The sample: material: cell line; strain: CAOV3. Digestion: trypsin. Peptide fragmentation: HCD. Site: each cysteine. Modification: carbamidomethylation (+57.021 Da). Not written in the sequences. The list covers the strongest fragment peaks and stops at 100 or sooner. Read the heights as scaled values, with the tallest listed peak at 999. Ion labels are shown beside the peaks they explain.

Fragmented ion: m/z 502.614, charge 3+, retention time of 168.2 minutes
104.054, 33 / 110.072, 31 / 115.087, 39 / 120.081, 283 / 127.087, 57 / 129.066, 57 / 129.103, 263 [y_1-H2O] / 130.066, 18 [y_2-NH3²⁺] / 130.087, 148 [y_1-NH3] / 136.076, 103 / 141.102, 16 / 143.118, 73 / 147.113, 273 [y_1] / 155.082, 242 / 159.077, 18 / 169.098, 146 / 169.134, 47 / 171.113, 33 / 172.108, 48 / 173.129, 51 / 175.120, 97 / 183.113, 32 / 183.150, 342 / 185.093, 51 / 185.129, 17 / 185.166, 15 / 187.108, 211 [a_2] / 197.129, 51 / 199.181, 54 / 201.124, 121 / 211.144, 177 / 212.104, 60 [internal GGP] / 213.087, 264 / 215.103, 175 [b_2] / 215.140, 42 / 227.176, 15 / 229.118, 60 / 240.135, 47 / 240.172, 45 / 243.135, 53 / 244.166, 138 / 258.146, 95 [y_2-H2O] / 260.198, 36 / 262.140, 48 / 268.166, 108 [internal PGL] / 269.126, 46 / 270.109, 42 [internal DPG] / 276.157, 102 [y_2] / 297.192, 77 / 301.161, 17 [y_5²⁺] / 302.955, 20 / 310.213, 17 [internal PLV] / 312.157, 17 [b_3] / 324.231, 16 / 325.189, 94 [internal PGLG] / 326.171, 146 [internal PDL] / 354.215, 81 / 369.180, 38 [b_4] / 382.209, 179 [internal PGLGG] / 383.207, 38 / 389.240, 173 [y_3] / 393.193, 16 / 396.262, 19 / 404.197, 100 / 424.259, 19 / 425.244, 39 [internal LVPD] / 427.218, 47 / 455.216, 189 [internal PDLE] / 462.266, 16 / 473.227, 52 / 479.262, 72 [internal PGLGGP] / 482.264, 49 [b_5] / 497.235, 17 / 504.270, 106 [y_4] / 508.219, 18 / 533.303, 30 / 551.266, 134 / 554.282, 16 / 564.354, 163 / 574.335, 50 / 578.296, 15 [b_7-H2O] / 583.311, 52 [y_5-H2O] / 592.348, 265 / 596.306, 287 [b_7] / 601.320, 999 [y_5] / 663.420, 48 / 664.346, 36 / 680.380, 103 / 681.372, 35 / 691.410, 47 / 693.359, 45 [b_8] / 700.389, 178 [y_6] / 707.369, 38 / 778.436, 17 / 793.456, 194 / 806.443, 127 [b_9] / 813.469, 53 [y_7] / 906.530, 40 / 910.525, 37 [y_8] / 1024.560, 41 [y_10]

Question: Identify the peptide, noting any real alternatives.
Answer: VDPGLGGPLVPDLEK, high, 99%

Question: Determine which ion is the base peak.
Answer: Peak at m/z 601.320, assigned y_5: the last 5 residues (PDLEK), charge 1+.

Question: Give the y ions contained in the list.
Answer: y1, y2, y3, y4, y5, y6, y7, y8 and y10.

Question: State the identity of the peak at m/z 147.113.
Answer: You are looking at y_1 at m/z 147.113, which corresponds to the last residue (K), charge 1+.

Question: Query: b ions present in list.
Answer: b2, b3, b4, b5, b7, b8 and b9.